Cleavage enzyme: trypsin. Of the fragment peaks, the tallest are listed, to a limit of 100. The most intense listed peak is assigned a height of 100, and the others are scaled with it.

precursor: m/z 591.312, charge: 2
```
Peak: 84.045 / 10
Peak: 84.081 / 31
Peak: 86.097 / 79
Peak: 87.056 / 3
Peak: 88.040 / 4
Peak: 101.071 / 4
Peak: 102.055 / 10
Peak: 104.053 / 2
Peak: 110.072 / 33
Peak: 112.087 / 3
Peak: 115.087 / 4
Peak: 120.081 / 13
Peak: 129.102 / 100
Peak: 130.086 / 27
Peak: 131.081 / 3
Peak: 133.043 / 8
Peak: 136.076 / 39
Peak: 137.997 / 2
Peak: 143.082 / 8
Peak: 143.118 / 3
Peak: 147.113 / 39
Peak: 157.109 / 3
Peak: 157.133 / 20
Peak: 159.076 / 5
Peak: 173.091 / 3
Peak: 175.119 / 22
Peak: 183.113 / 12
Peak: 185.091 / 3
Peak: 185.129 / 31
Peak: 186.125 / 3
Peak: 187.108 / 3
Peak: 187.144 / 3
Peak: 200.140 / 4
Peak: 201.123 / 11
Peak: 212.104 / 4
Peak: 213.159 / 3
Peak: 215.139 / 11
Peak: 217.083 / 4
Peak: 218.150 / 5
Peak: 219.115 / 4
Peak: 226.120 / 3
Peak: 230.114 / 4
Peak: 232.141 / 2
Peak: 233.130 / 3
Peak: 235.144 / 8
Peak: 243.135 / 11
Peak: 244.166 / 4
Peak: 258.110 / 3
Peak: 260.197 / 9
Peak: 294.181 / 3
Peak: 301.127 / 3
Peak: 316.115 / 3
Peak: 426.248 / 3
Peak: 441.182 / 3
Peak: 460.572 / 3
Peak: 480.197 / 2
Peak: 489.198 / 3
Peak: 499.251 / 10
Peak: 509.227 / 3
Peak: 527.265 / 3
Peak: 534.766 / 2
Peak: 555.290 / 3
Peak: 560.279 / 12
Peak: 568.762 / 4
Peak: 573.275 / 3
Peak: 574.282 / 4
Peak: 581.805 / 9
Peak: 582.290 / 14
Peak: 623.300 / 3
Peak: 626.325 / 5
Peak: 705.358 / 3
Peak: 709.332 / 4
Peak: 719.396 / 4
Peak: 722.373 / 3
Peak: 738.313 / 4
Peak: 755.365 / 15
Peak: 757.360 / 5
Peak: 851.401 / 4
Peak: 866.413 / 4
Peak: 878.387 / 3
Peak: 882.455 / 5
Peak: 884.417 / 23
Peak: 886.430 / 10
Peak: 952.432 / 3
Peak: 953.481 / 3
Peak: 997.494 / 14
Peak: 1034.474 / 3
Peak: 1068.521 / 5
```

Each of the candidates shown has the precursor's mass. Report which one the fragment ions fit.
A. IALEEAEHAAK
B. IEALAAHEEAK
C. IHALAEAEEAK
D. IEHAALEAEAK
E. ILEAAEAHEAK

Selected: A, IALEEAEHAAK.

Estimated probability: 99%
Fragment annotation:
m/z 84.045: immonium E-H2O
m/z 84.081: immonium K-NH3
m/z 86.097: immonium L/I
m/z 102.055: immonium E
m/z 110.072: immonium H
m/z 129.102: y1-H2O
m/z 130.086: y1-NH3
m/z 147.113: y1
m/z 157.133: a2
m/z 185.129: b2
m/z 200.140: y2-H2O
m/z 201.123: y2-NH3
m/z 218.150: y2
m/z 426.248: y4
m/z 499.251: y9^2
m/z 534.766: y10^2
m/z 555.290: y5
m/z 626.325: y6
m/z 755.365: y7
m/z 866.413: y8-H2O
m/z 884.417: y8
m/z 997.494: y9
m/z 1068.521: y10